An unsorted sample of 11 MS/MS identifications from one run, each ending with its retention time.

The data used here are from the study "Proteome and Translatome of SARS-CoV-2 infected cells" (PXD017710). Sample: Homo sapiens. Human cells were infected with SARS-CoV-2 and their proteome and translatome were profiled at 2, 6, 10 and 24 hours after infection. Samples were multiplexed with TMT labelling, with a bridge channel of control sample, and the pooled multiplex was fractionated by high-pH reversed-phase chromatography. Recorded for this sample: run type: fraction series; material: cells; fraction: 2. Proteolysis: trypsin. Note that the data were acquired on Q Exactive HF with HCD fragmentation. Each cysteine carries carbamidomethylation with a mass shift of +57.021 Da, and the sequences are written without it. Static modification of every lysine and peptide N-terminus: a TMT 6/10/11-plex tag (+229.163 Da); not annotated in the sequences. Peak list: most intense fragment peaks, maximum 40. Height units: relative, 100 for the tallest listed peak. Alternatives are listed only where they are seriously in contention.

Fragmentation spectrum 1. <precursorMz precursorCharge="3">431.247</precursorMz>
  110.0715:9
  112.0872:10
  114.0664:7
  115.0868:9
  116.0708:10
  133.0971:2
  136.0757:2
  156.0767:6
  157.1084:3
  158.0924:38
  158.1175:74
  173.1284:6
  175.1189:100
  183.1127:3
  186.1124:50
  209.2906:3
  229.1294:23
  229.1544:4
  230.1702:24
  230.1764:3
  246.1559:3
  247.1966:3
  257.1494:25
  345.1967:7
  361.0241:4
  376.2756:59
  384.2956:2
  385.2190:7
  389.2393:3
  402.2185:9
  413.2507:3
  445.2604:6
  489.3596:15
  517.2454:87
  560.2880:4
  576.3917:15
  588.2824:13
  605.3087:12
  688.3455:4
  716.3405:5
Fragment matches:
- 517.25: b3
- 376.28: y1
- 230.17: intact tag
- 576.39: y3
- 489.36: y2
- 588.28: b4
- 402.22: b2
- 345.20: b1
- 716.34: b5
- 560.29: a4
- 688.35: a5
Interpretation: DGDAQSLK, firm, 99%
RT: 25.9 min

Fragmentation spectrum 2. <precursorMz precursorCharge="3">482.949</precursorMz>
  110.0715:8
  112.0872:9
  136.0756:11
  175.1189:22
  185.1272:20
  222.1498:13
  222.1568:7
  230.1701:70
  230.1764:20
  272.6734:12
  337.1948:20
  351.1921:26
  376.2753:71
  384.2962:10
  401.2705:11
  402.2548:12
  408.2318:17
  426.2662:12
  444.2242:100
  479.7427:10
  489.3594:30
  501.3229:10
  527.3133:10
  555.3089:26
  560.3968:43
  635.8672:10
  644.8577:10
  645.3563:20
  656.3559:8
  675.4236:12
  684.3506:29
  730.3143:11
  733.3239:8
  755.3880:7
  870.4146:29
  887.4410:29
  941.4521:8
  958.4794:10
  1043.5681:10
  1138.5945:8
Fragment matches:
- 444.22: b6++
- 376.28: y1
- 230.17: intact tag
- 560.40: y3
- 489.36: y2
- 870.41: b6-NH3
- 684.35: b4-NH3
- 887.44: b6
- 555.31: b3-NH3
- 351.19: b4++
- 185.13: internal-AL
- 222.15: b2++
- 426.27: b2-NH3
- 675.42: y4
- 479.74: b7++
- 958.48: b7
- 112.09: immonium R-NH3
- 941.45: b7-NH3
- 755.39: b5-NH3
Interpretation: GREEADALK, firm, 99%
RT: 20.6 min

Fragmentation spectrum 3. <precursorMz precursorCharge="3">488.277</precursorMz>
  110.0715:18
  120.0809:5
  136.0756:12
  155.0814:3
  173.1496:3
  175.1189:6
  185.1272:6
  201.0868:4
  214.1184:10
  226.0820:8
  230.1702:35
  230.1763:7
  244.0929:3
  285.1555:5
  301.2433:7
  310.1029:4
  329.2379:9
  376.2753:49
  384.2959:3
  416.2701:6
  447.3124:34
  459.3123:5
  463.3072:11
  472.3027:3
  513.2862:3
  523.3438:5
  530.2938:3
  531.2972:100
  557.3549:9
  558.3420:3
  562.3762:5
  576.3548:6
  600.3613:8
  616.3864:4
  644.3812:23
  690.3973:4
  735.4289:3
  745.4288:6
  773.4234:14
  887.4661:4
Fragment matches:
- 531.30: b3
- 376.28: y1
- 230.17: intact tag
- 447.31: y2
- 644.38: b4
- 773.42: b5
- 329.24: b1
- 226.08: internal-EN-H2O
- 301.24: a1
- 745.43: a5
- 416.27: b2
- 576.35: y3
- 690.40: y4
- 201.09: internal-EA
- 887.47: b6
- 616.39: a4
- 558.34: y3-H2O
- 513.29: b3-H2O
- 244.09: internal-EN
Interpretation: VSDLENEAK, firm, 99%
RT: 50.2 min

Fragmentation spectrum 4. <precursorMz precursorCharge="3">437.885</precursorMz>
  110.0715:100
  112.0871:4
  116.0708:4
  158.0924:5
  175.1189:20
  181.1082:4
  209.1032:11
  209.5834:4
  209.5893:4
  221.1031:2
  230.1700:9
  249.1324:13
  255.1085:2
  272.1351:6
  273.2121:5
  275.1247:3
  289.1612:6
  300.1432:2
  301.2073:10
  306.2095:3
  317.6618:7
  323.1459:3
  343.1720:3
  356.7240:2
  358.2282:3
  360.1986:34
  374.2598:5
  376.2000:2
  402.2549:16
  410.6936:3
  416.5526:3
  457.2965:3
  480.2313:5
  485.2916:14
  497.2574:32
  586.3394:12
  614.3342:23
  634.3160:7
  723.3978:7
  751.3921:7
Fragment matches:
- 110.07: immonium H
- 360.20: y3
- 497.26: y4
- 614.33: b4-CH4SO
- 175.12: y1
- 402.25: b2
- 485.29: b3-CH4SO
- 249.13: y4++
- 209.10: internal-HA
- 301.21: b1
- 230.17: intact tag
- 751.39: b5-CH4SO
- 317.66: y5++
- 634.32: y5
- 272.14: y2-NH3
- 289.16: y2
- 480.23: y4-NH3
- 374.26: a2
- 158.09: y1-NH3
- 273.21: a1
- 112.09: immonium R-NH3
- 181.11: internal-HA-CO
- 275.12: internal-HH
- 416.55: precursor-CH4SO+++
- 343.17: y3-NH3
- 323.15: internal-HAN
Interpretation: ATM[Oxidation]EHHANR, firm, 99%
RT: 5.3 min

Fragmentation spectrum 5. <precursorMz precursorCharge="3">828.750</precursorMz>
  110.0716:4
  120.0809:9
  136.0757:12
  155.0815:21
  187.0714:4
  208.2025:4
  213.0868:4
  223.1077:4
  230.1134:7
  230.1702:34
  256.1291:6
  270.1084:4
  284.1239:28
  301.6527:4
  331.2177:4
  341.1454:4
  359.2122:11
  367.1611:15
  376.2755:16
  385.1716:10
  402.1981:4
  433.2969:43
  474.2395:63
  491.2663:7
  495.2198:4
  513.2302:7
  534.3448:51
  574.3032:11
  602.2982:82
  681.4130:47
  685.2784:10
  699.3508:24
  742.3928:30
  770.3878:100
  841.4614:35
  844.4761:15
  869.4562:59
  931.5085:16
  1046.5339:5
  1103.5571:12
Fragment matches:
- 770.39: b5
- 602.30: b3
- 474.24: b2
- 869.46: b6
- 534.34: y3
- 681.41: y4
- 433.30: y2
- 841.46: a6
- 230.17: intact tag
- 742.39: a5
- 284.12: internal-PGE
- 699.35: b4
- 155.08: internal-PG
- 931.51: y6
- 376.28: y1
- 844.48: y5
- 136.08: immonium Y
- 1103.56: y8
- 574.30: a3
- 359.21: b1
- 385.17: internal-PGET
- 120.08: immonium F
- 513.23: internal-PGETQ
- 230.11: internal-TQ
- 1046.53: y7
- 341.15: internal-DQP
- 331.22: a1
- 187.07: internal-GE
Interpretation: EDQPAVPGETQGDSYFTGK, firm, 99%
RT: 73.6 min

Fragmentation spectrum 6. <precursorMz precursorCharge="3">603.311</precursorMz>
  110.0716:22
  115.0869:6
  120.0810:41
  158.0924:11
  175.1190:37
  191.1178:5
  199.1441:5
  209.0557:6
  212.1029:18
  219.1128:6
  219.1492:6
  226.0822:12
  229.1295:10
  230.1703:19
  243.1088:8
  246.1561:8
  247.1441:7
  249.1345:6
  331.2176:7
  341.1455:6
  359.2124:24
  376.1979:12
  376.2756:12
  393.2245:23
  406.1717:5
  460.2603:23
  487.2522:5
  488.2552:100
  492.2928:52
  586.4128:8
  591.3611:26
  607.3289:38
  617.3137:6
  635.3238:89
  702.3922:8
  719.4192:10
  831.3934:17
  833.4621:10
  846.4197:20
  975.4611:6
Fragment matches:
- 488.26: b2
- 635.32: b3
- 492.29: y4
- 120.08: immonium F
- 607.33: a3
- 175.12: y1
- 591.36: y5
- 359.21: b1
- 393.22: y3
- 460.26: a2
- 846.42: b5
- 230.17: intact tag
- 212.10: internal-PN
- 376.20: y3-NH3
- 158.09: y1-NH3
- 229.13: y2-NH3
- 719.42: y6
- 833.46: y7
- 243.11: internal-NQ
- 246.16: y2
- 702.39: y6-NH3
- 247.14: internal-VF
- 331.22: a1
- 975.46: b6
- 341.15: internal-PNE
- 219.15: internal-VF-CO
- 617.31: b3-H2O
- 219.11: internal-FA
- 199.14: internal-VV
- 191.12: internal-FA-CO
Interpretation: EEFPNENQVVFAR, firm, 99%
RT: 74.5 min

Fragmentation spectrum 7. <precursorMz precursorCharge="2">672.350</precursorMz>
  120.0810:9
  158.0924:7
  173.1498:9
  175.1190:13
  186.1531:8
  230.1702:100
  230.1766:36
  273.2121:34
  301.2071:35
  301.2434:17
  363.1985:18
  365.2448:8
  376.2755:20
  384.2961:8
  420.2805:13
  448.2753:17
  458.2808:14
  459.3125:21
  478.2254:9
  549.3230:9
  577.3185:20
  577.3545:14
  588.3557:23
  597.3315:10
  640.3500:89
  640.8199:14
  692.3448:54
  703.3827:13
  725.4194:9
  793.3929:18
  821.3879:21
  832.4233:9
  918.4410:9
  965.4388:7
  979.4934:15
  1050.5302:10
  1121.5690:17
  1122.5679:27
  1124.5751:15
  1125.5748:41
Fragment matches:
- 230.17: intact tag
- 640.35: precursor-CH4SO++
- 692.34: b4
- 301.21: b1
- 273.21: a1
- 588.36: y3-CH4SO
- 459.31: y2-CH4SO
- 821.39: b5
- 577.32: b3
- 376.28: y1
- 793.39: a5
- 448.28: b2
- 979.49: y6-CH4SO
- 420.28: a2
- 703.38: y4-CH4SO
- 549.32: a3
- 832.42: y5-CH4SO
- 120.08: immonium F
Interpretation: AFEDEM[Oxidation]K, firm, 99%
RT: 34.0 min

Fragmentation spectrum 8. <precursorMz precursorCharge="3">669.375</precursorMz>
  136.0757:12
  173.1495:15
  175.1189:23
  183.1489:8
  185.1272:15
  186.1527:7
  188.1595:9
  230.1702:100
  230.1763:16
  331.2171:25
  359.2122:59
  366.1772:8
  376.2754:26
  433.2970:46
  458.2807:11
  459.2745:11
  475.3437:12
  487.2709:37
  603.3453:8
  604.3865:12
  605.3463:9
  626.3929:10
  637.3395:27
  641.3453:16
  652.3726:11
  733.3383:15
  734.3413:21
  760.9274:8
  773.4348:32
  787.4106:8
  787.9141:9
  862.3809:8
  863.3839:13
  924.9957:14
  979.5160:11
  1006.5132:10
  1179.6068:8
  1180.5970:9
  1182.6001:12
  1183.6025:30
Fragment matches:
- 230.17: intact tag
- 359.21: b1
- 433.30: y2
- 487.27: b2
- 773.43: y6
- 376.28: y1
- 331.22: a1
- 641.35: b4
- 459.27: a2
- 1006.51: b7-NH3
- 605.35: y4
- 787.91: b13++ M+1
- 787.41: b13++
Interpretation: EQPGPERPIPAGDGK, firm, 99%
RT: 32.2 min

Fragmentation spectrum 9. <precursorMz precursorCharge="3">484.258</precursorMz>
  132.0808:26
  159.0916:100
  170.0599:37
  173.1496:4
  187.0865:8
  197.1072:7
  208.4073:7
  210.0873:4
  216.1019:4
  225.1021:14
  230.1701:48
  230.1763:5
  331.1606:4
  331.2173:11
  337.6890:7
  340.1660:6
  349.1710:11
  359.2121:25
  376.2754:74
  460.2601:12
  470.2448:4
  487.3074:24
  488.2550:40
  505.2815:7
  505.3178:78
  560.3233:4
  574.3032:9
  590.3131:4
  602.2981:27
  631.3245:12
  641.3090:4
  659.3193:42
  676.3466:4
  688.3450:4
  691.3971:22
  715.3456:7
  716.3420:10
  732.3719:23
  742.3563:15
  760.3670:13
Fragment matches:
- 159.09: immonium W
- 505.32: y2
- 376.28: y1
- 230.17: intact tag
- 659.32: b4
- 488.26: b2
- 602.30: b3
- 359.21: b1
- 487.31: y2-H2O
- 732.37: a5
- 691.40: y3
- 742.36: b5-H2O
- 760.37: b5
- 631.32: a4
- 460.26: a2
- 331.22: a1
- 574.30: a3
- 337.69: y3-NH3++
- 641.31: b4-H2O
- 470.24: b2-H2O
Interpretation: EENGTWEK, firm, 99%
RT: 35.2 min

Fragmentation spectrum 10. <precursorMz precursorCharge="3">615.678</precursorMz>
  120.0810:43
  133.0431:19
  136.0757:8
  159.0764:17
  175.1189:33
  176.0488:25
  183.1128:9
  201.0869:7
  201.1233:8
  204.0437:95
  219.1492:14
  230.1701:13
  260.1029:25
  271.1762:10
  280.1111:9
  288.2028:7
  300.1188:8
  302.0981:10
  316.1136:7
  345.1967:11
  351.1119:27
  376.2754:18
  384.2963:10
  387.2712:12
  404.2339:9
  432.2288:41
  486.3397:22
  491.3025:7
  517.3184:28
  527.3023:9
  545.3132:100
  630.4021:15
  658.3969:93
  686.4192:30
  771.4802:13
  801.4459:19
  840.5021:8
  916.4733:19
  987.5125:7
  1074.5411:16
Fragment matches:
- 545.31: b3
- 658.40: b4
- 432.23: b2
- 175.12: y1
- 686.42: y6
- 517.32: a3
- 486.34: y4
- 801.45: y7
- 916.47: y8
- 159.08: internal-SA
- 1074.54: y10
- 630.40: a4
- 230.17: intact tag
- 771.48: b5
- 387.27: y3
- 345.20: b1
- 302.10: internal-ADD
- 271.18: y2-NH3
- 527.30: b3-H2O
- 183.11: internal-SL-H2O
- 404.23: a2
- 840.50: b6-H2O
- 201.12: internal-SL
- 987.51: y9
- 201.09: internal-AE
- 288.20: y2
- 316.11: internal-DAE
Interpretation: DSLLISADDAEVVLR, firm, 99%
RT: 113.8 min

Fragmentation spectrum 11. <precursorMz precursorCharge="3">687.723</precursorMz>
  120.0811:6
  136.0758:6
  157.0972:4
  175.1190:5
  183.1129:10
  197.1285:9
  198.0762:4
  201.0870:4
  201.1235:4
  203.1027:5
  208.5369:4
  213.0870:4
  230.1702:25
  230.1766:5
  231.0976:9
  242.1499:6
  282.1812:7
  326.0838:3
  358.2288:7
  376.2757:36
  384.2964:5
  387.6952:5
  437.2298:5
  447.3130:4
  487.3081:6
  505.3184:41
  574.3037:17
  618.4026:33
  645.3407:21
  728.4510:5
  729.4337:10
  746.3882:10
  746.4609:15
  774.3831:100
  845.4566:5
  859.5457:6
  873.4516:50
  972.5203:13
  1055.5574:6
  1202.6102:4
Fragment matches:
- 774.38: b5
- 873.45: b6
- 505.32: y2
- 376.28: y1
- 618.40: y3
- 230.17: intact tag
- 645.34: b4
- 574.30: b3
- 746.46: y4
- 972.52: b7
- 729.43: y4-NH3
- 746.39: a5
- 183.11: internal-VT-H2O
- 231.10: internal-TE
- 358.23: b1
- 1055.56: b8-H2O
- 487.31: y2-H2O
- 242.15: internal-IQ
- 859.55: y5
- 203.10: internal-TE-CO
- 845.46: a6
- 728.45: y4-H2O
- 201.09: internal-EA
- 213.09: internal-TE-H2O
- 1202.61: b9
- 201.12: internal-VT
Interpretation: QSEAEVVTEIQLEK, firm, 99%
RT: 90.5 min